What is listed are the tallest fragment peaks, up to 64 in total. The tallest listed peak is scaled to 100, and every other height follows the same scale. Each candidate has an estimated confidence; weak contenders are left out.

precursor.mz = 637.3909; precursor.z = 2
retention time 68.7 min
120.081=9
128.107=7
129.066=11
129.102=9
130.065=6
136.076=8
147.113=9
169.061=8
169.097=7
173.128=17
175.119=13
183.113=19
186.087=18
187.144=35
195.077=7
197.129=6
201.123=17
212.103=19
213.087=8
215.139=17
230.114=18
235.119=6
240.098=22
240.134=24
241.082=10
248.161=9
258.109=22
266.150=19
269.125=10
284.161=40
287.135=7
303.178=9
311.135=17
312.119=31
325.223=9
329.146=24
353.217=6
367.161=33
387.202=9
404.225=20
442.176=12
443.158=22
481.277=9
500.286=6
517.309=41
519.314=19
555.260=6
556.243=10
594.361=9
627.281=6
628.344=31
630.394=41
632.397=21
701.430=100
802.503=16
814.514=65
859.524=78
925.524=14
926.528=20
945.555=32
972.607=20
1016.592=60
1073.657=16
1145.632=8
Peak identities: y1 +K (147.113), y2 +T (248.161), y5 +GTI (519.314), y6 +L (632.397), y8 +GI (802.503), y9 +G (859.524), y10 +I (972.607), y11 +T (1073.657), b2 +VT (201.123), y1-H2O (129.102), b2-H2O (183.113), b3-H2O (284.161), a2 (173.128)
Likeliest peptide: VTTIGGILGTITK (99%)
Chemical formula: C57H104N14O18; Mass error: +1.5 ppm; Bond coverage: 8 of 12; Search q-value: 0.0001; Source protein: Preprotein translocase subunit YajC (yajC, A0A857DK49); Position in protein: 46-58; Organism: Dehalobacter restrictus; Order taken from the database: V1-T2, G6-I7, G9-I11
Likely also present: QEAMLAILTGAR/2 at m/z 637.35, with y1 (175.119), b2 (258.109), y3 (303.178), b3 (329.146), y4 (404.225), y5 (517.309), y6 (630.394), y7 (701.430), y8 (814.514), y9 (945.555), y10 (1016.592), y11 (1145.632)

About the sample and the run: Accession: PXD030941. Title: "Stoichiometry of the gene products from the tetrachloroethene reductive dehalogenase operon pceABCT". organism=Dehalobacter restrictus. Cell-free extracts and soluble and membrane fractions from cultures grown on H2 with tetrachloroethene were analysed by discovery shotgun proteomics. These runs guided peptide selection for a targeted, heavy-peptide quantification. The protease here was trypsin. Instrument and fragmentation method: Orbitrap Exploris 480, HCD.